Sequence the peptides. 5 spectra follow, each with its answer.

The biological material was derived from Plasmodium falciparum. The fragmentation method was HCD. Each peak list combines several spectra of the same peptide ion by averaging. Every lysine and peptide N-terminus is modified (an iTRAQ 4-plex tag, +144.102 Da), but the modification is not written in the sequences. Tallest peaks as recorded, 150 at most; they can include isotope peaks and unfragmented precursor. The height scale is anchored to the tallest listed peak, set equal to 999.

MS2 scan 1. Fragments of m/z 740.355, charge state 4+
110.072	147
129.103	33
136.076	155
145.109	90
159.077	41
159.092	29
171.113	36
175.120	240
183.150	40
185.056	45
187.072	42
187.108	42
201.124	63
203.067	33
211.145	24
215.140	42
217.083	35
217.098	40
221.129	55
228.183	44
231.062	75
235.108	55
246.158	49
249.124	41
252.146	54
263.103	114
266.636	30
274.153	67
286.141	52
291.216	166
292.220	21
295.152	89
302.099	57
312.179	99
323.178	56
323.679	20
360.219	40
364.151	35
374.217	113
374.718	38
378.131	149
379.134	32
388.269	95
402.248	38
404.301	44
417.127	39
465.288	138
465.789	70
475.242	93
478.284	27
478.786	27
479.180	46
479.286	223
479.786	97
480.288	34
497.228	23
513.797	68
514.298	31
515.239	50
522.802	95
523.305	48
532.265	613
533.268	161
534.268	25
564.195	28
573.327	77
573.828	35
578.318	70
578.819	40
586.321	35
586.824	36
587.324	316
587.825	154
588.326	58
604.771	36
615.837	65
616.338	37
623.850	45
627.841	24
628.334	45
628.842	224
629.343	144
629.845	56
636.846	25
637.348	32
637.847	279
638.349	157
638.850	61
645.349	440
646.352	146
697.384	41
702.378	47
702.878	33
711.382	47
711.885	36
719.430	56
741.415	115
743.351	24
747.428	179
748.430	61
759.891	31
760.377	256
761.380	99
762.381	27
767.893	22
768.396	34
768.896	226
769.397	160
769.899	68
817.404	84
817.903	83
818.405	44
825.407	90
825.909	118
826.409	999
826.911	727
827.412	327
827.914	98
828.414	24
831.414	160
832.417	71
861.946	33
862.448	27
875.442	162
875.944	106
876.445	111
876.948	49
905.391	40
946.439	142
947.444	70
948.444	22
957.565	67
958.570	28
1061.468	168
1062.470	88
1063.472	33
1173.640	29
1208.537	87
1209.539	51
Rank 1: ESNKPISETFDDVFDDADIGYHR
Conf.: very strong
Not ruled out: none found
Explained peaks: imm H (110.072); imm Y (136.076); intact tag (145.109); internal-DA-CO (159.077); internal-IG (171.113); y1 (175.120); internal-PI-CO (183.150); internal-DA (187.072); internal-IS (201.124); internal-DD-CO (203.067); internal-PI (211.145); internal-SE (217.083); internal-TF-CO (221.129); internal-DD (231.062); internal-FD-CO (235.108); a1 (246.158); internal-TF (249.124); internal-FD (263.103); y4^2 (266.636); b1 (274.153); internal-DIG (286.141); y2-NH3 (295.152); internal-DDA (302.099); y2 (312.179); y5^2 (323.178); y5^2+i (323.679); internal-TFD (364.151); b4^2 (374.217); b4^2+i (374.718); internal-FDD (378.131); internal-FDD+i (379.134); internal-DDAD (417.127); internal-TFDD (479.180); b6^2 (479.286); b6^2+i (479.786); b6^2+2i (480.288); b7-H2O^2 (513.797); b7-H2O^2+i (514.298); y4-NH3 (515.239); b7^2 (522.802); b7^2+i (523.305); y4 (532.265); y4+i (533.268); y4+2i (534.268); b8-H2O^2 (578.318); b8-H2O^2+i (578.819); b8^2 (587.324); b8^2+i (587.825); b8^2+2i (588.326); y10^2 (604.771); b9-H2O^2 (628.842); b9-H2O^2+i (629.343); b9-H2O^2+2i (629.845); b9^2 (637.847); b9^2+i (638.349); b9^2+2i (638.850); y5 (645.349); y5+i (646.352); b10-H2O^2 (702.378); b10-H2O^2+i (702.878); b10^2 (711.382); b10^2+i (711.885); a4 (719.430); y6-NH3 (743.351); b4 (747.428); b4+i (748.430); b11-H2O^2 (759.891); y6 (760.377); y6+i (761.380); y6+2i (762.381); b11^2 (768.896); b11^2+i (769.397); b11^2+2i (769.899); b12-H2O^2 (817.404); b12-H2O^2+i (817.903); b12-H2O^2+2i (818.405); b12^2 (826.409); b12^2+i (826.911); b12^2+2i (827.412); b12^2+3i (827.914); y7 (831.414); y7+i (832.417); y8 (946.439); y8+i (947.444); y8+2i (948.444); b6 (957.565); b6+i (958.570); y9 (1061.468); y9+i (1062.470); y9+2i (1063.472); b8 (1173.640); y10 (1208.537); y10+i (1209.539)

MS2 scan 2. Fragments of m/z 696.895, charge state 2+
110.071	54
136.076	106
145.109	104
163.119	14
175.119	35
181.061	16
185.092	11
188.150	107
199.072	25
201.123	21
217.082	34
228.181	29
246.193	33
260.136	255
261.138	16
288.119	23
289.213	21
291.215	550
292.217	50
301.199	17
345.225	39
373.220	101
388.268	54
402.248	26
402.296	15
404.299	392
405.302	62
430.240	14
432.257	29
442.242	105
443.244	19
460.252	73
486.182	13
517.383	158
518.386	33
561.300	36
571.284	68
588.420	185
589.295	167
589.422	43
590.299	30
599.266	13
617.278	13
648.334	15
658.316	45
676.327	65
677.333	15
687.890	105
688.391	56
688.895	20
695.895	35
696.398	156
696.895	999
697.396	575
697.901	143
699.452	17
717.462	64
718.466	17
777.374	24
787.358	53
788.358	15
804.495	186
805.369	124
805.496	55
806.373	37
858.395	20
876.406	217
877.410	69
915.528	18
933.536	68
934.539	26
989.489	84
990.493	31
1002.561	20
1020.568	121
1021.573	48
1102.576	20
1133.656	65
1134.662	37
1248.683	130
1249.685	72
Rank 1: DLSESEALLK
Conf.: very strong
Not ruled out: none found
Explained peaks: intact tag (145.109); internal-SE-H2O (199.072); internal-LS (201.123); internal-SE (217.082); b1 (260.136); b1+i (261.138); internal-SEA (288.119); y1 (291.215); y1+i (292.217); a2 (345.225); b2 (373.220); y2 (404.299); y2+i (405.302); a3 (432.257); b3-H2O (442.242); b3-H2O+i (443.244); b3 (460.252); y3 (517.383); y3+i (518.386); a4 (561.300); b4-H2O (571.284); y4 (588.420); b4 (589.295); y4+i (589.422); b4+i (590.299); a5 (648.334); b5-H2O (658.316); b5 (676.327); b5+i (677.333); p-H2O^2 (687.890); p-H2O^2+i (688.391); p-H2O^2+2i (688.895); p^2 (696.895); p^2+i (697.396); p^2+2i (697.901); y5-H2O (699.452); y5 (717.462); y5+i (718.466); a6 (777.374); b6-H2O (787.358); b6-H2O+i (788.358); y6 (804.495); b6 (805.369); y6+i (805.496); b6+i (806.373); b7-H2O (858.395); b7 (876.406); b7+i (877.410); y7-H2O (915.528); y7 (933.536); y7+i (934.539); b8 (989.489); b8+i (990.493); y8-H2O (1002.561); y8 (1020.568); y8+i (1021.573); b9 (1102.576); y9 (1133.656); y9+i (1134.662)

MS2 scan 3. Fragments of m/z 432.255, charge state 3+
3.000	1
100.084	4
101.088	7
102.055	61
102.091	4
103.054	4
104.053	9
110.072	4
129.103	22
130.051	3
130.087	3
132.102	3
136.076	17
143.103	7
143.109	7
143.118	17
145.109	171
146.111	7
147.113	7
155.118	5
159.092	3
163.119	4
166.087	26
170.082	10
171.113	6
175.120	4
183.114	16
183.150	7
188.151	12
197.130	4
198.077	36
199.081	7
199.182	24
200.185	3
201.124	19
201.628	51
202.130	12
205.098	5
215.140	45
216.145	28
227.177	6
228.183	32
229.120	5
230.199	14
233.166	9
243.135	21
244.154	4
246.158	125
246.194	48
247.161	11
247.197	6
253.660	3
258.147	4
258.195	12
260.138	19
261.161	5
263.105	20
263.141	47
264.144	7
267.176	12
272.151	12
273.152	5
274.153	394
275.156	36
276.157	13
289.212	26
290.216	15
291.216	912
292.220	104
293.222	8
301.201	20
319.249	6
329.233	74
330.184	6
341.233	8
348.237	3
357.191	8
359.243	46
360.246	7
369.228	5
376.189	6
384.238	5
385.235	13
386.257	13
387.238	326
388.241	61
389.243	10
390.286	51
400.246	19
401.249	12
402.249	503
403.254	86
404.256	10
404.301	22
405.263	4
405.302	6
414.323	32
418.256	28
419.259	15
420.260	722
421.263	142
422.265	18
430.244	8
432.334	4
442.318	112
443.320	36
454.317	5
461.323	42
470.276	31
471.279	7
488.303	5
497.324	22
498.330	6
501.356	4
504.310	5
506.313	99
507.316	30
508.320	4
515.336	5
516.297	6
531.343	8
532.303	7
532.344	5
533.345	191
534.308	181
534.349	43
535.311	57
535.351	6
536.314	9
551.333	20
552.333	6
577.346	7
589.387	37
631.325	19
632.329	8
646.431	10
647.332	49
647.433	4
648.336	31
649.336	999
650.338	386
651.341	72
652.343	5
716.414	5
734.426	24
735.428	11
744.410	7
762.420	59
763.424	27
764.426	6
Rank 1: ELFDLLEK
Conf.: very strong
Not ruled out: none found
Explained peaks: imm E (102.055); intact tag (145.109); intact tag+i (146.111); internal-LL-CO (199.182); internal-LL-CO+i (200.185); internal-DL-CO (201.124); y2-H2O^2 (201.628); y2-H2O^2+i (202.130); internal-LE-CO (215.140); internal-LL (227.177); internal-DL (229.120); internal-LF-CO (233.166); internal-LE (243.135); a1 (246.158); a1+i (247.161); internal-LF (261.161); internal-FD (263.105); y3^2 (267.176); b1 (274.153); b1+i (275.156); b1+2i (276.157); y1 (291.216); y1+i (292.220); y1+2i (293.222); a2 (359.243); a2+i (360.246); b2-H2O (369.228); internal-LFD (376.189); b2 (387.238); b2+i (388.241); b2+2i (389.243); y2-H2O (402.249); y2-H2O+i (403.254); y2-H2O+2i (404.256); y2-H2O+3i (405.263); y2 (420.260); y2+i (421.263); y2+2i (422.265); a3 (506.313); a3+i (507.316); a3+2i (508.320); y3-H2O (515.336); b3-H2O (516.297); y3 (533.345); b3 (534.308); y3+i (534.349); b3+i (535.311); y3+2i (535.351); b3+2i (536.314); b4-H2O (631.325); b4-H2O+i (632.329); y4 (646.431); y4+i (647.433); b4 (649.336); b4+i (650.338); b4+2i (651.341); b4+3i (652.343); a5 (734.426); a5+i (735.428); b5-H2O (744.410); b5 (762.420); b5+i (763.424); b5+2i (764.426)

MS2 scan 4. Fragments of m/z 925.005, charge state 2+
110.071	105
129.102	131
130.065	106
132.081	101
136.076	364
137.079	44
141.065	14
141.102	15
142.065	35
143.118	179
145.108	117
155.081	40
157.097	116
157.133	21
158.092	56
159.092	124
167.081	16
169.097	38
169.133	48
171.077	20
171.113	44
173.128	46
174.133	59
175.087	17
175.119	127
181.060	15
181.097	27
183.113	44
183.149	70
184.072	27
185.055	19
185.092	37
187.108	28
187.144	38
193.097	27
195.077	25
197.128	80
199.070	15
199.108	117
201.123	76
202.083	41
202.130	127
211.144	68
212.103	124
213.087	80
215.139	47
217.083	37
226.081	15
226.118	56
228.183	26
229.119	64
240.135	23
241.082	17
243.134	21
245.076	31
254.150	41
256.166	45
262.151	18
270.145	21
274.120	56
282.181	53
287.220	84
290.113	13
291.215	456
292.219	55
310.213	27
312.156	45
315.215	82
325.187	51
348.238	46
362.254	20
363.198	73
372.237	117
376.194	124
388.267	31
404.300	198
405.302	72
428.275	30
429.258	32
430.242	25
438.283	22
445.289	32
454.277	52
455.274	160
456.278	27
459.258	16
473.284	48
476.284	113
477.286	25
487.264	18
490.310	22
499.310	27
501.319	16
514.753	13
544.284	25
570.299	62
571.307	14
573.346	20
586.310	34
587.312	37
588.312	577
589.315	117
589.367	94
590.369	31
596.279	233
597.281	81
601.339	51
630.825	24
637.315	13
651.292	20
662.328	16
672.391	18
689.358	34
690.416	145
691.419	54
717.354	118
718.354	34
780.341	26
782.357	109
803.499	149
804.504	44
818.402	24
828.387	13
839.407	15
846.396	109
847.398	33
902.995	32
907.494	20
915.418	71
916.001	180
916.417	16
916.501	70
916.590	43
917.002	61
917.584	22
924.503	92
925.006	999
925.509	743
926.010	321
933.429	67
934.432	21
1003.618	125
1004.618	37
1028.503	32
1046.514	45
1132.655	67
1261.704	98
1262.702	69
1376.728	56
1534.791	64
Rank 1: GLGTDEESILTLLTSR
Conf.: very strong
Not ruled out: none found
Explained peaks: intact tag (145.108); y1-NH3 (158.092); y1 (175.119); b1 (202.130); y2 (262.151); a2 (287.220); b2 (315.215); y3 (363.198); b3 (372.237); a4 (445.289); b4-H2O (455.274); b4-H2O+i (456.278); y4-NH3 (459.258); b4 (473.284); y4 (476.284); y4+i (477.286); b5-H2O (570.299); b5-H2O+i (571.307); b5 (588.312); b5+i (589.315); y5 (589.367); y5+i (590.369); a6 (689.358); y6 (690.416); y6+i (691.419); b6 (717.354); b6+i (718.354); y7 (803.499); y7+i (804.504); a7 (818.402); b7-H2O (828.387); b7 (846.396); b7+i (847.398); b8-H2O (915.418); p-H2O^2 (916.001); b8-H2O+i (916.417); p-H2O^2+i (916.501); y8 (916.590); p-H2O^2+2i (917.002); y8+i (917.584); p^2 (925.006); p^2+i (925.509); p^2+2i (926.010); b8 (933.429); b8+i (934.432); y9 (1003.618); y9+i (1004.618); b9-H2O (1028.503); b9 (1046.514); y10 (1132.655); y11 (1261.704); y11+i (1262.702); y12 (1376.728); y14 (1534.791)

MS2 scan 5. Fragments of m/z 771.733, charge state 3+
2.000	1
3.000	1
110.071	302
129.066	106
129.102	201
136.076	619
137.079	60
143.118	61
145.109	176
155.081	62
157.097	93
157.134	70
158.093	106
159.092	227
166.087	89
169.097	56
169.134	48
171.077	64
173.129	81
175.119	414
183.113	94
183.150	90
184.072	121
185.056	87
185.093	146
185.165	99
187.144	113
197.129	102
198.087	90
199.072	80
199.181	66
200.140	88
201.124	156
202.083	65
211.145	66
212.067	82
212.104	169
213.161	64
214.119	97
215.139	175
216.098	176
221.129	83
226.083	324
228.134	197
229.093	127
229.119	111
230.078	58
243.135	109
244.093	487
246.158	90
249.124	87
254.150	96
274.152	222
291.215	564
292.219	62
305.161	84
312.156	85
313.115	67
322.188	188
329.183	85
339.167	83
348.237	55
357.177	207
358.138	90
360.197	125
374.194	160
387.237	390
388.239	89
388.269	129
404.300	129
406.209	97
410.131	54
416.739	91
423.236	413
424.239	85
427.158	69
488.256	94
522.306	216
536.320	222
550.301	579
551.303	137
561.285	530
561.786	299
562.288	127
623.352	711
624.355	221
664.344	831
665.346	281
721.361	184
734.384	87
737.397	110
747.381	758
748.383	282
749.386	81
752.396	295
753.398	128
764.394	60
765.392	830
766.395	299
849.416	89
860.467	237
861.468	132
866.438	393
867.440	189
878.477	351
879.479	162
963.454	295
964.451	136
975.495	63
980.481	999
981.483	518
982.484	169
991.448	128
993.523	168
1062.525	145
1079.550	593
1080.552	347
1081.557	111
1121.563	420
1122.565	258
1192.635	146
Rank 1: ELYNTLNELVNNESITFR
Conf.: very strong
Not ruled out: none found
Explained peaks: imm Y (136.076); imm Y+i (137.079); intact tag (145.109); y1-NH3 (158.093); internal-SI-CO (173.129); y1 (175.119); internal-SI-H2O (183.113); internal-LV-CO (185.165); internal-TL-CO (187.144); internal-TL-H2O (197.129); internal-NT-H2O (198.087); internal-LN-CO (200.140); internal-SI (201.124); internal-LV (213.161); internal-VN (214.119); internal-TL (215.139); internal-NT (216.098); internal-TF-CO (221.129); internal-NE-H2O (226.083); internal-LN (228.134); internal-NN (229.093); internal-EL (243.135); internal-NE (244.093); a1 (246.158); internal-TF (249.124); b1 (274.152); y2-NH3 (305.161); y2 (322.188); internal-NTL (329.183); internal-LNE-H2O (339.167); internal-LNE (357.177); internal-NNE (358.138); b2 (387.237); b2+i (388.239); y3-NH3 (406.209); y3 (423.236); y3+i (424.239); a3 (522.306); y4 (536.320); b3 (550.301); b3+i (551.303); y5 (623.352); y5+i (624.355); b4 (664.344); b4+i (665.346); y6-H2O (734.384); a5 (737.397); b5-H2O (747.381); b5-H2O+i (748.383); b5-H2O+2i (749.386); y6 (752.396); y6+i (753.398); b5 (765.392); b5+i (766.395); y7-NH3 (849.416); b6-H2O (860.467); b6-H2O+i (861.468); y7 (866.438); y7+i (867.440); b6 (878.477); b6+i (879.479); y8-NH3 (963.454); y8-NH3+i (964.451); b7-NH3 (975.495); y8 (980.481); y8+i (981.483); y8+2i (982.484); y9-NH3 (1062.525); y9 (1079.550); y9+i (1080.552); y9+2i (1081.557); b8 (1121.563); b8+i (1122.565); y10 (1192.635)